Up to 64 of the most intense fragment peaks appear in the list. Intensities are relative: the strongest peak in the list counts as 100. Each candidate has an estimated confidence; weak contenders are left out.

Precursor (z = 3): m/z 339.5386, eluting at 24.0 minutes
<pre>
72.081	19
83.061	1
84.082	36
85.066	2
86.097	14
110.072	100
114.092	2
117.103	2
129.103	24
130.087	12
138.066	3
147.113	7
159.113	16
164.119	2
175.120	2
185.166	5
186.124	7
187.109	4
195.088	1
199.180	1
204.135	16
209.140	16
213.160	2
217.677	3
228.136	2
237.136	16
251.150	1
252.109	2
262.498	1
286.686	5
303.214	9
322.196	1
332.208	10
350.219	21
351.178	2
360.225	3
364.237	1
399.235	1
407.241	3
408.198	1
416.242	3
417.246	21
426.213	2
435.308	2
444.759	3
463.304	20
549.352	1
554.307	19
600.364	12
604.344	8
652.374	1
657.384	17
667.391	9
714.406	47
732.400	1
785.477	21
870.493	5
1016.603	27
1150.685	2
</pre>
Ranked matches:
1) HVILHGGVGK - 99%
Formula: C46H77N15O11
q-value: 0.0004
Protein: Cholinephosphotransferase 1 (CHPT1, Q8WUD6)
Protein positions: 245-254
Protein's organism: Homo sapiens
Observed mass: 1015.594 Da
Residues whose order the peaks leave open: H1-V2
Matched peaks: 110.072 -> H immonium | 714.406 -> b7 | 84.082 -> K-NH3 immonium | 1016.603 -> precursor | 129.103 -> y1-H2O | 417.246 -> y5 | 350.219 -> b3 | 463.304 -> b4 | 72.081 -> V immonium | 554.307 -> y6 | 657.384 -> b6 | 209.140 -> a2 | 237.136 -> b2 | 204.135 -> y2 | 86.097 -> L/I immonium | 130.087 -> y1-NH3 | 600.364 -> b5 | 332.208 -> b3-H2O | 667.391 -> y7 | 147.113 -> y1 | 186.124 -> y2-H2O | 870.493 -> b9 | 185.166 -> VI-CO internal | 187.109 -> y2-NH3 | 360.225 -> y4 | 407.241 -> b8²⁺ | 435.308 -> a4 | 213.160 -> VI internal | 351.178 -> HGGV internal | 252.109 -> HGG internal | 251.150 -> LH internal | 364.237 -> ILH internal | 195.088 -> HG internal

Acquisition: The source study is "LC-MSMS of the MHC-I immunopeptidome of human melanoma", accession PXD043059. The specimen is from Homo sapiens. Recorded for this sample: extract: MHC class I immunoprecipitated peptides. A protease was not used on the sample before the peptides were measured. Instrument = orbitrap.